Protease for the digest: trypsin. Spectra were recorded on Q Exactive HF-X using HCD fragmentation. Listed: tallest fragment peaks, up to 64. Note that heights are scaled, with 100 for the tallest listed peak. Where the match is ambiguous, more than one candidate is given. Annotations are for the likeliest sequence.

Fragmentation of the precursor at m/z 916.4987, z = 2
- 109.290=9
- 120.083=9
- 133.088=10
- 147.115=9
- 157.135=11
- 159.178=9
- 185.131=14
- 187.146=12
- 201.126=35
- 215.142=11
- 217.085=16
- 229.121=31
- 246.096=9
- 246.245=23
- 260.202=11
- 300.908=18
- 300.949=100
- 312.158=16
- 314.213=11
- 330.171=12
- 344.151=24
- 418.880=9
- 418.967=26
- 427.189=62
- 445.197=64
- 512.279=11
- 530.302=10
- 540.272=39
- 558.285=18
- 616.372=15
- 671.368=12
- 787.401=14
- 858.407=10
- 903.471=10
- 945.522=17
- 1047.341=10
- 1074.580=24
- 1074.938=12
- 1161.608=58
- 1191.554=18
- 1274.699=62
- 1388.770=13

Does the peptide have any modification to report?
No, nothing to report.

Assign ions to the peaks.
147.12 is y1; 260.20 is y2; 616.37 is y5; 945.52 is y8; 1074.58 is y9; 1161.61 is y10; 1274.70 is y11; 229.12 is b2; 344.15 is b3; 445.20 is b4; 558.29 is b5; 671.37 is b6; 427.19 is b4-H2O; 540.27 is b5-H2O; 201.13 is a2; 187.15 is internal-TI-CO; 215.14 is internal-TI; 217.09 is internal-DT; 312.16 is internal-LDT-H2O; 314.21 is internal-ILS; 330.17 is internal-LDT

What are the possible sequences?
DLDTILSETDIQDLLK
Chance of being right: 0.90

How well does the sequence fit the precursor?
Using the theoretical m/z of 916.4804, one obtains an error of +20.0 ppm.

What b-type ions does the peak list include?
b2, b3, b4, b5 and b6.

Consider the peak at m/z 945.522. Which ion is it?
The peak at m/z 945.522 comes from y8, that is, the last 8 residues (TDIQDLLK), charge 1+.